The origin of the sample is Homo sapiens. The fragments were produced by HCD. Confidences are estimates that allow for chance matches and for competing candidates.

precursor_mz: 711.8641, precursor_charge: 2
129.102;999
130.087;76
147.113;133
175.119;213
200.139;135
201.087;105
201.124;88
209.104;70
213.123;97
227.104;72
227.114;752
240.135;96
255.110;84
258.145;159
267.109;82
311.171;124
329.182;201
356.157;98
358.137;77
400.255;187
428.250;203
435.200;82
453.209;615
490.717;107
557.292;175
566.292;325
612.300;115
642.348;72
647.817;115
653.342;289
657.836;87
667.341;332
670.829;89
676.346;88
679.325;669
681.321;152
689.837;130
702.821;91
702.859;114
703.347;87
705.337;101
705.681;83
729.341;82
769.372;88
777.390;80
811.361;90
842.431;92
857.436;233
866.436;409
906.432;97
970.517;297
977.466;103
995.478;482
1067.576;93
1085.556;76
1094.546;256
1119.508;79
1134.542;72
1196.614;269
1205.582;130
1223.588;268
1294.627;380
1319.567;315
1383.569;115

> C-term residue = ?
A, alanine.

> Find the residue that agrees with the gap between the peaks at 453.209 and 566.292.
The gap comes to 113.083. The residue that fits is leucine or isoleucine (L/I), residue mass 113.084.

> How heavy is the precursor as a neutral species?
It is 1421.714 Da, since (m/z − 1.00728) × 2 gives that value.

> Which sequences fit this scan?
KAEVEGKDLPEHA [confident, 99%]

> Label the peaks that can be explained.
ion	m/z
y2	227.114
y4	453.209
y9	995.478
y8	866.436
y12	1294.627
b12(2+)	667.341
y5	566.292
b9	970.517
b11	1196.614
y11	1223.588
y10	1094.546
b8	857.436
b4	428.250
b3	329.182
a4	400.255
b5	557.292
y6	681.321
b2	200.139
y11-H2O	1205.582
b3-H2O	311.171
y11(2+)	612.300
y12(2+)	647.817
precursor-H2O(2+)	702.859
internal AE	201.087
y9-H2O	977.466
y3	356.157
b10	1067.576
precursor-NH3(2+)	703.347
internal EH	267.109
y4-H2O	435.200
internal PE	227.104
y2-H2O	209.104